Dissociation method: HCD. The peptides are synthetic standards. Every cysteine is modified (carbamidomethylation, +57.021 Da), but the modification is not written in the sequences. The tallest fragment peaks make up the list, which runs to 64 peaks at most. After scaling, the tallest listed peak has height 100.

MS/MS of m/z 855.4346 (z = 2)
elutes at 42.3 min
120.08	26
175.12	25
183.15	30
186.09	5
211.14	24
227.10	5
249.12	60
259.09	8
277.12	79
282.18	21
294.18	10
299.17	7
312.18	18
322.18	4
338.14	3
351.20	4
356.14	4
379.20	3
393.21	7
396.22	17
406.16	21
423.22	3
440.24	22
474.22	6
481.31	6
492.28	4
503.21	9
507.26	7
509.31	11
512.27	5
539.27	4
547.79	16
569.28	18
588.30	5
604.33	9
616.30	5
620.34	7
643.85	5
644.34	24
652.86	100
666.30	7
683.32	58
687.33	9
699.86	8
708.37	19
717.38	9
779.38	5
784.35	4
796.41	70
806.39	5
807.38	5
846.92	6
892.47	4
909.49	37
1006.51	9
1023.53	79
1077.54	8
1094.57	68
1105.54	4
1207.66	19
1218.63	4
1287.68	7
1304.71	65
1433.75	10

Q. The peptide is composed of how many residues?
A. The peptide is 14 residues long.

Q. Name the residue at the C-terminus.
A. It is arginine (R).

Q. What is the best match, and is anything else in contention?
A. FEEPLANLLNEQHR, 99%

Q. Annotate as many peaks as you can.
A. y_11++ 652.86, b_2+ 277.12, y_8+ 1023.53, y_6+ 796.41, y_9+ 1094.57, y_11+ 1304.71, a_2+ 249.12, y_5+ 683.32, y_7+ 909.49, int. PL-CO 183.15, imm. F 120.08, y_1+ 175.12, int. PL 211.14, y_11-NH3++ 644.34, y_3+ 440.24, int. PLA 282.18, b_3+ 406.16, y_12-H2O++ 708.37, y_10+ 1207.66, y_2+ 312.18, y_4+ 569.28, int. PLAN 396.22, y_9++ 547.79, int. PLANL 509.31, y_12+ 1433.75, y_12++ 717.38, b_6+ 687.33, y_10++ 604.33, y_8-NH3+ 1006.51, b_4+ 503.21, y_9-NH3+ 1077.54, int. EE 259.09, int. LAN 299.17, y_5-NH3+ 666.30, y_11-NH3+ 1287.68, prec-NH3++ 846.92, a_5+ 588.30, int. AN 186.09, y_6-NH3+ 779.38, b_5+ 616.30, y_11-H2O++ 643.85, y_8++ 512.27, int. EP 227.10, y_7-NH3+ 892.47, b_7-NH3+ 784.35, y_9-NH3++ 539.27, int. EEP 356.14, int. EEP-H2O 338.14